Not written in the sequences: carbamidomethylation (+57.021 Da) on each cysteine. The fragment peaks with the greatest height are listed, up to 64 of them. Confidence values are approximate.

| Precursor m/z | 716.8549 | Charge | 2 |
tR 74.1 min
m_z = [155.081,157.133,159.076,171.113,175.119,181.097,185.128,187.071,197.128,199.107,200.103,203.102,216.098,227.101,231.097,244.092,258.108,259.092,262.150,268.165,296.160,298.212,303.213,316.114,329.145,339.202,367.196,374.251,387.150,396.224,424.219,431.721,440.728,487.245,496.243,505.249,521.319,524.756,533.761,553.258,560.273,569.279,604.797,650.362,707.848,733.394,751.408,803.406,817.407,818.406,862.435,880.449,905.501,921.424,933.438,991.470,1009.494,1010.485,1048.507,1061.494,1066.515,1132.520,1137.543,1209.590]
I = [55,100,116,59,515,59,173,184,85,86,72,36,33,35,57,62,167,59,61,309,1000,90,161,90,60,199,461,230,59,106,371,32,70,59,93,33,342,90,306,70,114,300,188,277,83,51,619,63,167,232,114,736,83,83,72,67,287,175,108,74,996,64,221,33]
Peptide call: (-17.03)-QLAAGEETEFAKR [0.99]
Modifications: cyclisation to pyroglutamate on the N-terminus | Molecular formula: C62H97N17O22 | Monoisotopic mass: 1431.6994 Da | Intensity explained: 85% | Order taken from the database: Q1-L2
Peak identities: {"157.133": "internal-LA-CO", "159.076": "internal-GE-CO", "175.119": "y(1)", "185.128": "internal-LA", "187.071": "internal-GE", "197.128": "a(2)", "200.103": "internal-AAG", "203.102": "internal-ET-CO", "231.097": "internal-ET", "258.108": "internal-AGE", "259.092": "internal-EE", "268.165": "a(3)", "296.160": "b(3)", "303.213": "y(2)", "316.114": "internal-GEE", "329.145": "internal-AAGE", "339.202": "a(4)", "367.196": "b(4)", "374.251": "y(3)", "387.150": "internal-AGEE", "396.224": "a(5)", "424.219": "b(5)", "431.721": "y(7)-H2O++", "440.728": "y(7)++", "496.243": "y(8)-H2O++", "505.249": "y(8)++", "521.319": "y(4)", "524.756": "y(9)-H2O++", "533.761": "y(9)++", "553.258": "b(6)", "560.273": "y(10)-H2O++", "569.279": "y(10)++", "604.797": "y(11)++", "650.362": "y(5)", "707.848": "precursor-H2O++", "733.394": "y(6)-H2O", "751.408": "y(6)", "862.435": "y(7)-H2O", "880.449": "y(7)", "1009.494": "y(8)", "1048.507": "y(9)-H2O", "1066.515": "y(9)", "1137.543": "y(10)"}

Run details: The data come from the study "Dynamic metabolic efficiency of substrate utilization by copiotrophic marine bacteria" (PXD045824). The study covers Alteromonas macleodii and Ruegeria pomeroyi DSS-3. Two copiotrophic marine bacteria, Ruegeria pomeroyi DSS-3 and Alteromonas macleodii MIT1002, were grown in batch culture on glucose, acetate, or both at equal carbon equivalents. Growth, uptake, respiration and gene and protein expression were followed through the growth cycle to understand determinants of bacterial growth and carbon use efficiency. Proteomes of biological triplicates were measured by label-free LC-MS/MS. Enzyme: trypsin. Source instrument: Orbitrap Fusion.